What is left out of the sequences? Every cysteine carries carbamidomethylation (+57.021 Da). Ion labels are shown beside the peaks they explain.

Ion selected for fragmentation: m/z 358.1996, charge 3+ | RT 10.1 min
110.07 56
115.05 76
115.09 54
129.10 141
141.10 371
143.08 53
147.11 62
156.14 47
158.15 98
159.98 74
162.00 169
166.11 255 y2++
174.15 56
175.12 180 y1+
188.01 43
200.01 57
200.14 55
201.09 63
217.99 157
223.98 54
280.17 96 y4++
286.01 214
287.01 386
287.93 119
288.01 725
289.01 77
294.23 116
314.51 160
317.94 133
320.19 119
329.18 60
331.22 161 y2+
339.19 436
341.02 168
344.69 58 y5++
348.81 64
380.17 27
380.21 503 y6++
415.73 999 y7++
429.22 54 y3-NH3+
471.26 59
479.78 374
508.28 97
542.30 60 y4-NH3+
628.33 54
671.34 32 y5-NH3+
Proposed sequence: K[GG]AAELDRR
Reliability: 99%
Molecular formula: C43H77N17O15 | Monoisotopic mass: 1071.5785 Da | Bond coverage: 6 of 7 | Taxon: Mus musculus | Neutral mass: 1071.577 Da

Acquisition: Source species: Mus musculus. Recorded for this sample: material: tibialis anterior muscle (pooled); extract: diGly (K-ε-GG) ubiquitin remnant peptide enrichment. Enzymatic digestion was performed using trypsin. The spectra come from Orbitrap Fusion Lumos, and fragmentation was by HCD.